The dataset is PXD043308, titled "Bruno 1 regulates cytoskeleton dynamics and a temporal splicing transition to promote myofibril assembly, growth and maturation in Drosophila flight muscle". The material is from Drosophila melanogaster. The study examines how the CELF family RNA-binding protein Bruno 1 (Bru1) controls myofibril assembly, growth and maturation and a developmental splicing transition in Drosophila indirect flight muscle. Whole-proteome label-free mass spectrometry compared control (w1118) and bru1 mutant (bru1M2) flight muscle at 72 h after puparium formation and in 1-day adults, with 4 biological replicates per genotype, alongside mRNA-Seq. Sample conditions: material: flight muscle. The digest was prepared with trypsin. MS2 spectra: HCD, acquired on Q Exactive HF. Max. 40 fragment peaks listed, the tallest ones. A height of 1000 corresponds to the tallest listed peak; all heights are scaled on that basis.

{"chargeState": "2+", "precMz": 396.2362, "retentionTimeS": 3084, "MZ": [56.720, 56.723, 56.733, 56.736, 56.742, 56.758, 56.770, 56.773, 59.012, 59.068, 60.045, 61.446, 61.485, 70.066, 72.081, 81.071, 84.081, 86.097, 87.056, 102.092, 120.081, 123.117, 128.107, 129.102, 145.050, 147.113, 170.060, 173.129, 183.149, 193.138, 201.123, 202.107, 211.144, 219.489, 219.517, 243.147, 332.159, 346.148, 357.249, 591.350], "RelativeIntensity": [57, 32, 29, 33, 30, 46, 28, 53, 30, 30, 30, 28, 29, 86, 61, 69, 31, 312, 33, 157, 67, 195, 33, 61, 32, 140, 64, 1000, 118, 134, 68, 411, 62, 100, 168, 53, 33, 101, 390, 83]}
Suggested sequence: SISFPIK
Chance of being right: 70%
Also possible: another sequence or form (30%)
Precursor neutral mass: 790.458 Da
Annotated peaks: y1 (147.113) | y3 (357.249) | y5 (591.350) | b2 (201.123) | y1-18 (129.102) | a1 (60.045) | a2 (173.129) | internal PI-28 (183.149) | internal PI (211.144) | internal SFP (332.159) | P immonium (70.066) | K-17 immonium (84.081) | L/I immonium (86.097) | F immonium (120.081)